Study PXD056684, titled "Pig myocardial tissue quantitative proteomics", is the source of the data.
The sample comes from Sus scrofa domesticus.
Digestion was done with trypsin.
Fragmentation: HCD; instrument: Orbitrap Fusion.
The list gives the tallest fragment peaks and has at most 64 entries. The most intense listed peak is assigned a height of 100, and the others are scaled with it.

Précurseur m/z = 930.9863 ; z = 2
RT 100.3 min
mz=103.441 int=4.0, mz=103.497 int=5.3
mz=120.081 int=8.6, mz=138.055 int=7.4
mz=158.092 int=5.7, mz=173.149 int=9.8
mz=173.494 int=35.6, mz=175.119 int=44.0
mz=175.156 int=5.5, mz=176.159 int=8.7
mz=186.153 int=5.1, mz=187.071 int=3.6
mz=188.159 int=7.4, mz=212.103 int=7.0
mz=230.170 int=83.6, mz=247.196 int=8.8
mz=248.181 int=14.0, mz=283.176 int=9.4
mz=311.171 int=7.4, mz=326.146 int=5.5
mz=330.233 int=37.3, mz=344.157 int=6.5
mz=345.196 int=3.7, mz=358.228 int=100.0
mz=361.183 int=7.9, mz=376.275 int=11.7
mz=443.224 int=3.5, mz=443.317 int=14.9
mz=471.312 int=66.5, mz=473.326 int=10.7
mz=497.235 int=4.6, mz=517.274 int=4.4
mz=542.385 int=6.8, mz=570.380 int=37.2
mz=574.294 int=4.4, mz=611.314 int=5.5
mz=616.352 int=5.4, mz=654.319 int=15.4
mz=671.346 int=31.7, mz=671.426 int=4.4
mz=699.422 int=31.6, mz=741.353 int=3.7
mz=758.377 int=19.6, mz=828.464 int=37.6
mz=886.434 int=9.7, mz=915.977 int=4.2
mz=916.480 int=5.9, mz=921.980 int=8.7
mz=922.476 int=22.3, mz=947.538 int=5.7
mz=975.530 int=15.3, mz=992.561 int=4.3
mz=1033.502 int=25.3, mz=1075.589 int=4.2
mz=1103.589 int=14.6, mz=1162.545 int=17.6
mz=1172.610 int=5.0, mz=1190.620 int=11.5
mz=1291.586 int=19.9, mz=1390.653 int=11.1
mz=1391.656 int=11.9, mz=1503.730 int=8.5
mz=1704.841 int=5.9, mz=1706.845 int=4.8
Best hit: (+229.16)-QLVEEFQSPGGVGER [99%]
Mods: a TMT 6/10/11-plex tag on the N-terminus
Precursor error: +0.0 ppm
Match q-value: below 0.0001
Order not shown by the fragments: G11-V12, G13-E14
Fragment ions: 358.228 = b1, 230.170 = intact tag, 471.312 = b2, 175.119 = y1, 828.464 = b5, 330.233 = a1, 570.380 = b3, 671.346 = y7, 699.422 = b4, 1033.502 = y10, 922.476 = prec-NH3++, 1291.586 = y12, 758.377 = y8, 1162.545 = y11, 654.319 = y7-NH3, 975.530 = b6, 443.317 = a2, 1103.589 = b7, 1391.656 = y13 isotope, 1190.620 = b8, 1390.653 = y13, 886.434 = y9, 921.980 = prec-H2O++, 120.081 = immonium F, 1503.730 = y14, 361.183 = y3, 311.171 = internal PGGV, 212.103 = internal PGG, 542.385 = a3, 344.157 = y3-NH3, 947.538 = a6, 158.092 = y1-NH3, 1172.610 = b8-H2O, 497.235 = internal PGGVGE, 517.274 = y5, 574.294 = y6, 671.426 = a4, 1075.589 = a7, 741.353 = y8-NH3, 187.071 = internal GE, 443.224 = y4-NH3